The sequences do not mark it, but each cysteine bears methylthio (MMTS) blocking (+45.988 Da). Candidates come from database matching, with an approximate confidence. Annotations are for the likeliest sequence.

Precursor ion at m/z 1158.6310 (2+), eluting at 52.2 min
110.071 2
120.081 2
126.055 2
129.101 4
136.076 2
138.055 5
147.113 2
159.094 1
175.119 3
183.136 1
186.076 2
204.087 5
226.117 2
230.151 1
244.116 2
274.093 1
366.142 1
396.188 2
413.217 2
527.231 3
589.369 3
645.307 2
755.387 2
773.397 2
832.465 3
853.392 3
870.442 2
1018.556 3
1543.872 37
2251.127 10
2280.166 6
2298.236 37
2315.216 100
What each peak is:
- y_15, 1543.872
- y_5, 589.369
- b_5-NH3, 527.231
- y_10, 1018.556
- y_1, 175.119
- y_8, 832.465
- b_7-H2O, 755.387
- b_6, 645.307
- b_4-NH3, 396.188
- b_7, 773.397
- b_8, 870.442
- b_4, 413.217
Likeliest peptide: QVANMTKPTTIISVAGDTVTLR
Probability correct: 90%
Lower-ranked matches: none found
Modifications: none | Formula: C99H174N28O33S | Theoretical neutral mass: 2315.2519 Da | Precursor error: -1.9 ppm | Matched intensity: 25% | Backbone bonds with an ion: 8 of 21

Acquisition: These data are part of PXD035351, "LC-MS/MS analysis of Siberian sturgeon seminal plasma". The origin of the sample is Acipenser baerii. Seminal plasma by double centrifugation, 3 kDa concentration; TCEP reduction, MMTS alkylation, trypsin digestion, HLB desalting; Evosep One with C18 column, Orbitrap Exploris 480 DDA HCD, four MS1 ranges (350-600, 600-800, 800-1400, 350-1400 m/z). Experimental condition: material: seminal plasma; treatment: LH-RH injection. The proteins were cleaved with trypsin. The peptides were measured on Orbitrap Exploris 480.